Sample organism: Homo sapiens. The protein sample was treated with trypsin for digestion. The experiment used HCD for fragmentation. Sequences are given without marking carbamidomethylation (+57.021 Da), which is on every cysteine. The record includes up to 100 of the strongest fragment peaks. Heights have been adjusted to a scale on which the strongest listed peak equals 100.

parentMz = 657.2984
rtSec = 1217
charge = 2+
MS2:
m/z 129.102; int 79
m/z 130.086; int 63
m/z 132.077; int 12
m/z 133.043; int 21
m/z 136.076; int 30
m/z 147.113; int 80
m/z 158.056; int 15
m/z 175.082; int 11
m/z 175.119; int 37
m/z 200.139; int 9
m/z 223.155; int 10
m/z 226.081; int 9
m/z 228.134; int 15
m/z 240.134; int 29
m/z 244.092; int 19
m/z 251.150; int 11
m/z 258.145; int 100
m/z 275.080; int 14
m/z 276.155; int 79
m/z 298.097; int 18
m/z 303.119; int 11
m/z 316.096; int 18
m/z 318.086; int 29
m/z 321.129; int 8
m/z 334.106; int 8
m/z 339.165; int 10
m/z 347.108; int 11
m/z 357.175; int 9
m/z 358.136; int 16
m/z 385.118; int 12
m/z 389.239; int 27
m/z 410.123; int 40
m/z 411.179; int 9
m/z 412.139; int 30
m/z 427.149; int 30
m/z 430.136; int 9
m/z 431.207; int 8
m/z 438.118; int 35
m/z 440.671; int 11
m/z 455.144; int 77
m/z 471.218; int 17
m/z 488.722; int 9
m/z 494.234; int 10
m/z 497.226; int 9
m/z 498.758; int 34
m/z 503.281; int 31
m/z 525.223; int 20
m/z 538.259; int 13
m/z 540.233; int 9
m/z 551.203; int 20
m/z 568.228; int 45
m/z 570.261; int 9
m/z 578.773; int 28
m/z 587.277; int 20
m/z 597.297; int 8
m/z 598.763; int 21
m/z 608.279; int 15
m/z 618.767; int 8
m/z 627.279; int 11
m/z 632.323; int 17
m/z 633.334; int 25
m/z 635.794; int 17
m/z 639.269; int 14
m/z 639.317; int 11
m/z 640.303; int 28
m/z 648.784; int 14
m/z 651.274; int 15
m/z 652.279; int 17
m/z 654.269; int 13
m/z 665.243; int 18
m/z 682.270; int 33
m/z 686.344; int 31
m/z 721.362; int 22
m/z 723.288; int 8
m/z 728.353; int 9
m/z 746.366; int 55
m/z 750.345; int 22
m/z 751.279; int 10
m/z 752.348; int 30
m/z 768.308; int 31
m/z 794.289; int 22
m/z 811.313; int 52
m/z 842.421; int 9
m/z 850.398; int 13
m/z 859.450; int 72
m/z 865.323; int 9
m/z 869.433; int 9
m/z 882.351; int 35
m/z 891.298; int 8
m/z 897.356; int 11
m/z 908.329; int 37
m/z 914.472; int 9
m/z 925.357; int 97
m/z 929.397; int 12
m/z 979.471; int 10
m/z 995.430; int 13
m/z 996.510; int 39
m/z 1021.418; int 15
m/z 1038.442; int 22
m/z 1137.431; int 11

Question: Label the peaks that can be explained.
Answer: y1 147.113; y2 276.155; y3 389.239; y4 503.281; y5 632.323; y6 746.366; y7 859.450; y8 996.510; y8++ 498.758; y9++ 578.773; b1 158.056; b2 318.086; b3 455.144; b4 568.228; b5 682.270; b6 811.313; b7 925.357; b8 1038.442; y1-H2O 129.102; y1-NH3 130.086; y2-H2O 258.145; y6-H2O 728.353; y7-NH3 842.421; y9-NH3++ 570.261; b3-NH3 438.118; b4-NH3 551.203; b5-NH3 665.243; b6-NH3 794.289; b7-NH3 908.329; b8-NH3 1021.418; a3 427.149; a4 540.233; a7 897.356; p-NH3++ 648.784; int(LN-CO) 200.139; int(HL-CO) 223.155; int(NE-H2O) 226.081; int(LN) 228.134; int(NE) 244.092; int(HL) 251.150; int(CH) 298.097; int(LNE-H2O) 339.165; int(LNE) 357.175; int(NEN) 358.136; int(CHL) 411.179; int(LNEN) 471.218; int(HLNE) 494.234; int(CHLN) 525.223; imm. C(cam) 133.043

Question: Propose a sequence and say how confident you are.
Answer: [+43.0058]-NCHLNENIEK
Confidence in the match: 0.99
Close rivals: none close

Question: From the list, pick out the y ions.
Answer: y1, y2, y3, y4, y5, y6, y7, y8 and y9.

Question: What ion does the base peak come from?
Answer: It is y2-H2O at m/z 258.145: the last 2 residues (EK), charge 1+ after loss of water.

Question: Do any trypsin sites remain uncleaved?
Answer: The peptide contains none.

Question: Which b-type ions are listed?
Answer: b1, b2, b3, b4, b5, b6, b7 and b8.